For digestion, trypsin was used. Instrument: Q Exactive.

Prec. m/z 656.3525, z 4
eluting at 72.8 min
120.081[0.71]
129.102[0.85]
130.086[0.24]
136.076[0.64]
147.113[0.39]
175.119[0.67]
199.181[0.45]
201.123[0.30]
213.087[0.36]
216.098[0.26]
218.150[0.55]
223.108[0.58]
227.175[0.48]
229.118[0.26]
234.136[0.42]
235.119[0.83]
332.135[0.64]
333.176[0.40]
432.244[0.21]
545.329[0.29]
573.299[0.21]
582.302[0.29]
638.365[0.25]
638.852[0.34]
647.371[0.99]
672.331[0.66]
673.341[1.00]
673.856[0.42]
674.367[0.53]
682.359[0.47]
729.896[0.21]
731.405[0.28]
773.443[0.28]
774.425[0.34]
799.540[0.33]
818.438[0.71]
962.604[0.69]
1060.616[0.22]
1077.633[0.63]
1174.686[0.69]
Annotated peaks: 129.102 is y1-H2O | 130.086 is y1-NH3 | 136.076 is imm(Y) | 147.113 is y1 | 201.123 is y2-NH3 | 218.150 is y2 | 333.176 is y3 | 432.244 is y4 | 545.329 is y5 | 573.299 is b10-H2O²⁺ | 582.302 is b10²⁺ | 638.852 is b11²⁺ | 673.856 is y13²⁺ | 674.367 is y6 | 682.359 is b12²⁺ | 729.896 is b13-H2O²⁺ | 773.443 is y7 | 774.425 is b14²⁺
Matches:
1. YGLHNLQISHLSIASSQVELVDAK, 90%
Calculated monoisotopic mass: 2621.3813 Da | Mass error: -0.2 ppm | Matched intensity: 36% | Backbone bonds with an ion: 11 of 23 | Precursor neutral mass: 2621.381 Da